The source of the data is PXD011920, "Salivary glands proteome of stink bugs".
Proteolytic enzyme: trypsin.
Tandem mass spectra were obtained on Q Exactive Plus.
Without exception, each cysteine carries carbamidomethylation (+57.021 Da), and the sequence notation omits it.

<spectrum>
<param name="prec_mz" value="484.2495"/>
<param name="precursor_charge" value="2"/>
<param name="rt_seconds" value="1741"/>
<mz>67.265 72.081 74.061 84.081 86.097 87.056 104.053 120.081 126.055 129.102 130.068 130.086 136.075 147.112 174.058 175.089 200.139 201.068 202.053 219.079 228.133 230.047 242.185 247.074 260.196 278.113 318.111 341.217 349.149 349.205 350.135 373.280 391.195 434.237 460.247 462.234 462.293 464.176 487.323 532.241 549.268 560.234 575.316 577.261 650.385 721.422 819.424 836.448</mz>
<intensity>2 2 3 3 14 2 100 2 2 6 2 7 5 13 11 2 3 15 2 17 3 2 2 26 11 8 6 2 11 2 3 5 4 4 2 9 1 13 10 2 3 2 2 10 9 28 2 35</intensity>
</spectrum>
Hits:
#1 MDAYNIIK, probability 99%
Modified residues: none | Calculated mass: 966.4845 Da | Precursor mass error: -0.0 ppm | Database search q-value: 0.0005 | Neutral mass: 966.484 Da
Identified fragments:
147.112: y1
260.196: y2
373.280: y3
487.323: y4
650.385: y5
721.422: y6
836.448: y7
247.074: b2
318.111: b3
129.102: y1-H2O
130.086: y1-NH3
242.185: y2-H2O
819.424: y7-NH3
219.079: a2
200.139: NI-CO internal
228.133: NI internal
278.113: YN internal
341.217: NII internal
349.149: AYN internal
350.135: DAY internal
391.195: YNI internal
462.234: AYNI internal
464.176: DAYN internal
84.081: immonium K-NH3
86.097: immonium L/I
87.056: immonium N
104.053: immonium M
136.075: immonium Y